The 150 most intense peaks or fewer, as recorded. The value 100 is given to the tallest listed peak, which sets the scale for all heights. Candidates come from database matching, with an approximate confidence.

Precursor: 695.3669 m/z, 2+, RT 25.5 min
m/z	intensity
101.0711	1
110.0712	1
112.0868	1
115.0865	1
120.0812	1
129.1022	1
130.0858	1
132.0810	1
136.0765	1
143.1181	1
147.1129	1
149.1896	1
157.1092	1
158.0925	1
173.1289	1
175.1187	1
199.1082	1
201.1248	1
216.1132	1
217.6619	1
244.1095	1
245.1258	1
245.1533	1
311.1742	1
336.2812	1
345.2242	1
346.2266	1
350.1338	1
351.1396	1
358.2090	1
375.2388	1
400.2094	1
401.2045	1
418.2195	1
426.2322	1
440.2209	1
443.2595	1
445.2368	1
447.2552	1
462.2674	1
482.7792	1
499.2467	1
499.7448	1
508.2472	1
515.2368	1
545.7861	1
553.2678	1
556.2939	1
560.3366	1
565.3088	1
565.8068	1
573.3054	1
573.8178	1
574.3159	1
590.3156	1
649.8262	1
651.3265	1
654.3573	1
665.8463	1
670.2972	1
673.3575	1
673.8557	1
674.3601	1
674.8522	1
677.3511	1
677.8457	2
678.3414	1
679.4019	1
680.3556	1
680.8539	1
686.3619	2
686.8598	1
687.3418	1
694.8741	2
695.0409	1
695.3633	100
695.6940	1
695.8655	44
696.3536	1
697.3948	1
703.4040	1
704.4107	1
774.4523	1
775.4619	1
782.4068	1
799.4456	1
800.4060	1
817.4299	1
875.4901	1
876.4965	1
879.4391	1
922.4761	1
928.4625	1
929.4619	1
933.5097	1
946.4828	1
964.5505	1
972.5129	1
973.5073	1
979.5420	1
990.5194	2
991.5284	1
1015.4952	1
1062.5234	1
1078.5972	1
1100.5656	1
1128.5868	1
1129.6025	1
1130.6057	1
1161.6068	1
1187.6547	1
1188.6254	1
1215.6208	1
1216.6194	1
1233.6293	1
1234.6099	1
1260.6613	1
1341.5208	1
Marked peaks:
101.0711,imm. Q
112.0868,imm. R-NH3
157.1092,y1-H2O
158.0925,y1-NH3
173.1289,internal-SL-CO
175.1187,y1
201.1248,internal-SL
216.1132,a2
244.1095,b2
245.1258,y2-NH3
358.2090,y3-NH3
375.2388,y3
400.2094,b3
401.2045,internal-DTAI
445.2368,y4-NH3
462.2674,y4
499.2467,b9-H2O++
499.7448,b9-H2O++ isotope
508.2472,b9++
515.2368,b4
565.3088,y10-NH3++
565.8068,y10-NH3++ isotope
573.3054,y5-NH3
573.8178,y10++
574.3159,y10++ isotope
590.3156,y5
670.2972,b6-NH3
686.3619,p-H2O++
686.8598,p-H2O++ isotope
695.3633,p++
695.8655,p++ isotope
703.4040,y6
704.4107,y6 isotope
774.4523,y7
775.4619,y7 isotope
782.4068,b7-H2O
800.4060,b7
875.4901,y8
876.4965,y8 isotope
928.4625,b8
929.4619,b8 isotope
972.5129,y9-H2O
990.5194,y9
991.5284,y9 isotope
1015.4952,b9
1128.5868,b10
1129.6025,y10-NH3
1130.6057,y10-NH3 isotope
1215.6208,b11
1216.6194,b11 isotope
Candidates, best first:
#1 GWRDTAIQSLSR, 0.99
Mods: none | Molecular formula: C59H96N20O19 | Calculated mass: 1388.7161 Da | Precursor error: +2.3 ppm | Explained intensity: 87% | Backbone bonds with an ion: 10 of 11 | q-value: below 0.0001 | Residues the ladder does not order: G1-W2

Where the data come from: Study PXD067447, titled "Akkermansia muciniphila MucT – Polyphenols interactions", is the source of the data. The sample was obtained from Akkermansia muciniphila ATCC BAA-835. Conditions of this sample: strain: MucT (ATCC BAA-835); material: cells; medium: basal medium; treatment: vehicle control; time: 21 h. Peptides were produced with trypsin as the protease. Run on Orbitrap Exploris 480, fragmented with HCD.